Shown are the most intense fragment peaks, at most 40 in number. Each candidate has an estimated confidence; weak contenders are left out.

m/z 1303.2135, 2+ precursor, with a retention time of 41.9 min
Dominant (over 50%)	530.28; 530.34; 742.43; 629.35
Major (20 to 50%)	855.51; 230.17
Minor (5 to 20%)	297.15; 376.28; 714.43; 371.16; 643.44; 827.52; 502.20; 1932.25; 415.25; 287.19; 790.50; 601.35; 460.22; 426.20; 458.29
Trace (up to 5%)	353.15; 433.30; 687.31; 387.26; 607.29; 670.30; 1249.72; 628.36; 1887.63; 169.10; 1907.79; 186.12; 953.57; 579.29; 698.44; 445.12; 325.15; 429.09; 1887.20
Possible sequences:
  [TMT6plex]-GQDVLIPGTDMPAQYFLPGK[TMT6plex]	0.99
Chemical formula: C114[13C]8H191N25[15N]2O33S
Theoretical neutral mass: 2604.4027 Da
Bond coverage: 12 of 19
Neutral mass: 2604.412 Da
Stretches of unproven order: P7-M11, P12-Q14, L17-P18
Peak labels: 376.28 y1; 433.30 y2; 643.44 y4; 790.50 y5; 953.57 y6; 1249.72 y9; 287.19 b1; 415.25 b2; 530.28 b3; 629.35 b4; 742.43 b5; 855.51 b6; 387.26 a2; 601.35 a4; 714.43 a5; 827.52 a6; 169.10 PA internal; 297.15 PAQ internal; 371.16 PGTD internal; 460.22 PAQY internal; 502.20 PGTDM internal; 607.29 PAQYF internal; 230.17 cleaved tag

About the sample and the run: The digestion used trypsin. Fragmentation | HCD.